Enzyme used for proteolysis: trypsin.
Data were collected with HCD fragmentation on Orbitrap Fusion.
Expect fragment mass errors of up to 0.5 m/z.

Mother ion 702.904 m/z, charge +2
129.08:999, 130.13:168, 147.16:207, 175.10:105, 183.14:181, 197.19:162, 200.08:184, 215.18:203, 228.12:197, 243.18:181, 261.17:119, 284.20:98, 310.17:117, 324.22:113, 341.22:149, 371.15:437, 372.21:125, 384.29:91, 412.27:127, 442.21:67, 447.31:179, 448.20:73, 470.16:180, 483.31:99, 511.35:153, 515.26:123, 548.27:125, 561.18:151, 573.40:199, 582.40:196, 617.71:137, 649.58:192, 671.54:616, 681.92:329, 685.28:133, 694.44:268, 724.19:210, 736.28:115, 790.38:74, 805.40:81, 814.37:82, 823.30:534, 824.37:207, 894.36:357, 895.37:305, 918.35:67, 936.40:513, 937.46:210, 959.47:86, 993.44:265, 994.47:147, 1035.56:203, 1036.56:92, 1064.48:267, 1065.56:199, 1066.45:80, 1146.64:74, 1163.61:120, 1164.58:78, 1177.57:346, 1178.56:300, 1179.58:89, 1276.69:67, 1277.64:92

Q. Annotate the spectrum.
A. 147.16 = y1 +K | 310.17 = y2 +Y | 447.31 = y3 +H | 561.18 = y4 +N | 724.19 = y5 +Y | 823.30 = y6 +V | 894.36 = y7 +A | 993.44 = y8 +V | 1064.48 = y9 +A | 1177.57 = y10 +L | 1276.69 = y11 +V | 228.12 = b2 +KV | 341.22 = b3 +L | 412.27 = b4 +A | 511.35 = b5 +V | 582.40 = b6 +A | 548.27 = b10++ | 129.08 = y1-H2O | 324.22 = b3-NH3 | 200.08 = a2 | 384.29 = a4 | 483.31 = a5 | 448.20 = y3 M+1 | 824.37 = y6 M+1 | 994.47 = y8 M+1 | 1065.56 = y9 M+1 | 1178.56 = y10 M+1

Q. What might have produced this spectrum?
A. KVLAVAVYNHYK
Probability correct: 99%

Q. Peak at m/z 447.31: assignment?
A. m/z 447.31 is labelled y3, which refers to the last 3 residues (HYK), charge 1+.

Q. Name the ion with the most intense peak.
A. Peak m/z 129.08 -> y1-H2O: the last residue (K), charge 1+ after loss of water.

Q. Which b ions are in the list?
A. b2, b3, b4, b5, b6 and b10.

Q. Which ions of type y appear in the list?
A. y1, y2, y3, y4, y5, y6, y7, y8, y9, y10 and y11.